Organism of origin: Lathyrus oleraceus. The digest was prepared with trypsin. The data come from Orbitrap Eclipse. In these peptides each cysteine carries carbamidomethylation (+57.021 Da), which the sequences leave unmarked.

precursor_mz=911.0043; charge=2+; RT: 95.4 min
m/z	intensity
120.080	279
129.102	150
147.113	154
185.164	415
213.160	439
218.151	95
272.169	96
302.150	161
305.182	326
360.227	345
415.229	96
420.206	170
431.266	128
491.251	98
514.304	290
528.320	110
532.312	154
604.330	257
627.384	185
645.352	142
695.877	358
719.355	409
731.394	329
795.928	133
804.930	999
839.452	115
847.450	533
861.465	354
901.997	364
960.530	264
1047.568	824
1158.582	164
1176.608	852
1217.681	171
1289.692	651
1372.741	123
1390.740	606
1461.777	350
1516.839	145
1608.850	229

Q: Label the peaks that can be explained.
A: immonium F 120.080 | y1-H2O 129.102 | y1 147.113 | a2 185.164 | b2 213.160 | y2 218.151 | y3 305.182 | b3 360.227 | y8-H2O++ 415.229 | y4 420.206 | b4 431.266 | y5 491.251 | b5-H2O 514.304 | b5 532.312 | y6 604.330 | b6-H2O 627.384 | y12++ 645.352 | y13++ 695.877 | y7 719.355 | y14++ 731.394 | y15-H2O++ 795.928 | y15++ 804.930 | y8 847.450 | b8 861.465 | p-H2O++ 901.997 | y9 960.530 | y10 1047.568 | y11 1176.608 | b11 1217.681 | y12 1289.692 | y13-H2O 1372.741 | y13 1390.740 | y14 1461.777 | b14 1516.839 | y15 1608.850

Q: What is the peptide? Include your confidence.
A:
1. VLFATLESIKDLADSAK: 0.99

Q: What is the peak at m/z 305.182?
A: m/z 305.182 represents y3, namely the last 3 residues (SAK), charge 1+.